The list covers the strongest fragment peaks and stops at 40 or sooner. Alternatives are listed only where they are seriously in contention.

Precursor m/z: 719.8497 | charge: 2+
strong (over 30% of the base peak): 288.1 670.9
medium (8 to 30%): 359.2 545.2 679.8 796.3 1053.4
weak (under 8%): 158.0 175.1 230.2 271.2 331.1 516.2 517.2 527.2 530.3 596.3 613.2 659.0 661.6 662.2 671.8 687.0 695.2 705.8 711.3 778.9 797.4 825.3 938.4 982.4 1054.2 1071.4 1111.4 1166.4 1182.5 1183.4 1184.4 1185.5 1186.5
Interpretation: [+229.1629]-EWPS[+79.9663]NLDLR
Assignment confidence: 99%
Also possible: n/a
Chemical formula: C58[13C]4H97N15[15N]O21P; Calculated monoisotopic mass: 1437.6856 Da; Precursor error: -0.5 ppm; Source protein: Carbamoyl-phosphate synthase [ammonia], mitochondrial (CPS1, P31327); Precursor neutral mass: 1437.685 Da; Residues whose order the peaks leave open: P3-D7
Matched peaks:
175.1	y(1)
271.2	y(2)-NH3
288.1	y(2)
331.1	a(1)
359.2	b(1)
517.2	a(2)
527.2	b(2)-H2O
545.2	b(2)
670.9	parent-H3PO4 2+
711.3	b(4)-H3PO4
796.3	y(7)-H3PO4
825.3	b(5)-H3PO4
938.4	b(6)-H3PO4
982.4	y(8)-H3PO4
1053.4	b(7)-H3PO4
1054.2	b(7)-H3PO4 isotope

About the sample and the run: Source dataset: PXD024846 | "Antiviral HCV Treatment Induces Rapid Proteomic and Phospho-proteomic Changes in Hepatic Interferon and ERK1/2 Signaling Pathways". The biological source of the sample is Homo sapiens. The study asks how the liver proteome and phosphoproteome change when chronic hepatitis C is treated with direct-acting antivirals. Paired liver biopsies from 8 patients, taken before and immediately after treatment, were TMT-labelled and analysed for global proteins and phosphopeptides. The instrument used was Orbitrap Fusion. Fragments were measured at unit resolution, so match them within 0.5 m/z.